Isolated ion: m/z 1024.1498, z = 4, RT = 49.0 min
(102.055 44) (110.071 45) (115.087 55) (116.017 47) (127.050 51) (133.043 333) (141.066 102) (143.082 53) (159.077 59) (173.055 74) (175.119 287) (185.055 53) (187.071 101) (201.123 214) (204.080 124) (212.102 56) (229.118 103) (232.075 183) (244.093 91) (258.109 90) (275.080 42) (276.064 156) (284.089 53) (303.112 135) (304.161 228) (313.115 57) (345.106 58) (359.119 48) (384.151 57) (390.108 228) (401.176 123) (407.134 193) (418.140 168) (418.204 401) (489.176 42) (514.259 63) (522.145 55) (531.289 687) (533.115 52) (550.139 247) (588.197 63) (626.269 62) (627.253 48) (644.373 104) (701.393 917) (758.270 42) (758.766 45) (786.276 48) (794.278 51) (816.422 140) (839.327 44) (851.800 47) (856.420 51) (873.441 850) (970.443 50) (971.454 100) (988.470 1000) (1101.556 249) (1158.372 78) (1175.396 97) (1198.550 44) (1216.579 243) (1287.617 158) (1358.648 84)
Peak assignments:
102.055	E immonium
110.071	H immonium
115.087	int. AA-CO
133.043	a1+
143.082	int. AA
159.077	int. AD-CO
173.055	int. GD
175.119	y1+
187.071	int. AD
201.123	int. DI-CO
204.080	int. AC(cam)-CO
212.102	int. NP
229.118	int. DI
232.075	int. AC(cam)
244.093	int. NE
258.109	int. AAD
275.080	int. NC(cam)
276.064	b2+
303.112	int. AC(cam)A
304.161	y2+
345.106	int. DGDG
359.119	int. GEGD
390.108	b3+
401.176	y3-NH3+
418.140	int. DAC(cam)A
418.204	y3+
514.259	y4-NH3+
522.145	a4+
531.289	y4+
533.115	b4-NH3+
550.139	b4+
626.269	int. PYNHN
644.373	y5+
701.393	y6+
758.766	b12++
794.278	b13++
816.422	y7+
851.800	b14++
856.420	y8-NH3+
873.441	y8+
988.470	y9+
1101.556	y10+
1158.372	b9-NH3+
1175.396	b9+
1216.579	y11+
1287.617	y12+
1358.648	y13+
Best candidate: C(cam)DNC(cam)PYNHNPDQ(deam)ADTDNNGEGDAC(cam)AADIDGDGILNER
Confidence in the match: low
Next best: C(cam)DNC(cam)PYNHNPDQADTDNN(deam)GEGDAC(cam)AADIDGDGILNER (very low); C(cam)DNC(cam)PYNHNPDQADTDN(deam)NGEGDAC(cam)AADIDGDGILNER (very low)
The site of the modification is ambiguous.
Taxon: Homo sapiens
Measured neutral mass: 4092.570 Da

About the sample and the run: Origin (species): Homo sapiens. Primary human umbilical vein endothelial cells (HUVECs) were inflammatory stimulated, and their secretome was profiled by shotgun proteomics to find induced cytokines and chemokines. These candidates were then used to build a targeted MRM assay. This dataset holds the shotgun runs of supernatants from interleukin-1 beta stimulated cells. Sample details: strain: HUVEC (primary human umbilical vein endothelial cells); material: cell culture supernatant (secretome); treatment: interleukin-1 beta; method: shotgun LC-MS/MS, Q Exactive. The protease used was trypsin. Fragmentation was done with HCD.